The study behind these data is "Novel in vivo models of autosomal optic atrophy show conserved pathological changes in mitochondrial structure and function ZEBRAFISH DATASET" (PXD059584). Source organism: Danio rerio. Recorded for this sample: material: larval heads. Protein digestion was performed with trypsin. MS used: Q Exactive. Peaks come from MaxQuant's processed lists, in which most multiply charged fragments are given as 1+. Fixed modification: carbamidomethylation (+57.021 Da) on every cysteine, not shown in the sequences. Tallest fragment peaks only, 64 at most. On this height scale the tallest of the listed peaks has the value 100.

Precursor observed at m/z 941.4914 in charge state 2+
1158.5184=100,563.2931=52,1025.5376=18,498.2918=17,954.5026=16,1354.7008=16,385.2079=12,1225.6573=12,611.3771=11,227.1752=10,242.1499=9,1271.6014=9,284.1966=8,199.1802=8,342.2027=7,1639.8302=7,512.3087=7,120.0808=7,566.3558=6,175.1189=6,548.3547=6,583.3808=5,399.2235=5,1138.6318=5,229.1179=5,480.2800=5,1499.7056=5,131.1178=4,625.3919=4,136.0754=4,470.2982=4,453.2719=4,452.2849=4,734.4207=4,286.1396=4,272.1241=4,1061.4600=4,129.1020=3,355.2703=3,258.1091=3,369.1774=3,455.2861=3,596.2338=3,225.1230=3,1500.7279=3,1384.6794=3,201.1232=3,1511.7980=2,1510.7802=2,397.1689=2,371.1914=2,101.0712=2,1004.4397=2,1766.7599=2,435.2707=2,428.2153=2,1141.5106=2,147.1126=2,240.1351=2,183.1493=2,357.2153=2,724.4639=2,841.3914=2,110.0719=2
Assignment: ILGVDLLPGYYDPFSGR - almost certain
Mods: none
Source protein: Inactive glycosyltransferase 25 family member 3 isoform X1 (cercam, A0ACD6B5F8)
Precursor neutral mass: 1880.968 Da
Ion assignments: 120.0808 (immonium F), 136.0754 (immonium Y), 175.1189 (y1), 199.1802 (a2), 201.1232 (internal DL-CO), 227.1752 (b2), 229.1179 (internal DL), 272.1241 (internal GVD), 284.1966 (b3), 342.2027 (internal DLL), 385.2079 (internal LGVD), 470.2982 (a5), 480.2800 (b5-H2O), 498.2918 (b5), 563.2931 (y5), 583.3808 (a6), 596.2338 (internal PGYYD), 611.3771 (b6), 724.4639 (b7), 841.3914 (y7), 1004.4397 (y8), 1061.4600 (y9), 1141.5106 (y10-NH3), 1158.5184 (y10), 1271.6014 (y11), 1384.6794 (y12), 1499.7056 (y13)